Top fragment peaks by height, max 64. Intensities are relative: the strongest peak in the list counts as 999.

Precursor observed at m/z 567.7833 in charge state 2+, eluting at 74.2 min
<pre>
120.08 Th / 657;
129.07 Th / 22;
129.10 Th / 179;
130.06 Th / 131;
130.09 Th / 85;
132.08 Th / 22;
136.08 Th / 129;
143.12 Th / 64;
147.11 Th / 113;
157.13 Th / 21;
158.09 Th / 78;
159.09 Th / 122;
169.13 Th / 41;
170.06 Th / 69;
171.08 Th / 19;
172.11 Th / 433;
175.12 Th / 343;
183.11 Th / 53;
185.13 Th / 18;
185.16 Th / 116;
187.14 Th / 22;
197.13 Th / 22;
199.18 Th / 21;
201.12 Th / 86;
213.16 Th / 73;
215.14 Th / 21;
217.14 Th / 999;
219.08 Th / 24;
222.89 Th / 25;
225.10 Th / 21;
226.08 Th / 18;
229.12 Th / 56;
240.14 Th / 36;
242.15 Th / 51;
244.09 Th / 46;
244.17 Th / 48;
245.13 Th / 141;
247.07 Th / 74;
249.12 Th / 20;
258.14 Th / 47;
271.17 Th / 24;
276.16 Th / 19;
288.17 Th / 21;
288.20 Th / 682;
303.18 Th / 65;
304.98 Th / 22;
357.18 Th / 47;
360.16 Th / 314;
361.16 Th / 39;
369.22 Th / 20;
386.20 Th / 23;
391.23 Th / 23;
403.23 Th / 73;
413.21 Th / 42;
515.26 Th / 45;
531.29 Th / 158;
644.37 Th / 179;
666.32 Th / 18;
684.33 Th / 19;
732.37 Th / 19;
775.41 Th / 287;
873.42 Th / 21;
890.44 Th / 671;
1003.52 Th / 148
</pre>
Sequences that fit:
1. MLDMLQDLR (0.99)
PTMs: none
Chemical formula: C47H83N13O15S2
Calculated mass: 1133.5573 Da
Precursor error: -4.6 ppm
Bonds covered: 8 of 8
Fragment assignments: {"158.09": "y1-NH3", "175.12": "y1", "201.12": "int LD-CO", "217.14": "a2", "219.08": "int DM-CO", "229.12": "int LD", "242.15": "int LQ", "244.09": "int QD", "245.13": "b2", "247.07": "int DM", "271.17": "y2-NH3", "288.20": "y2", "357.18": "int LQD", "360.16": "b3", "386.20": "y3-NH3", "403.23": "y3", "531.29": "y4", "644.37": "y5", "775.41": "y6", "873.42": "y7-NH3", "890.44": "y7", "1003.52": "y8"}

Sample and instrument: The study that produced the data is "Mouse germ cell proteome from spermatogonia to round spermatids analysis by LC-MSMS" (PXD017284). The biological material was derived from Mus musculus. Conditions of this sample: material: male germ cells; fraction: fraction 3. Protein digestion was performed with trypsin. MS/MS on Q Exactive HF, fragmentation by HCD.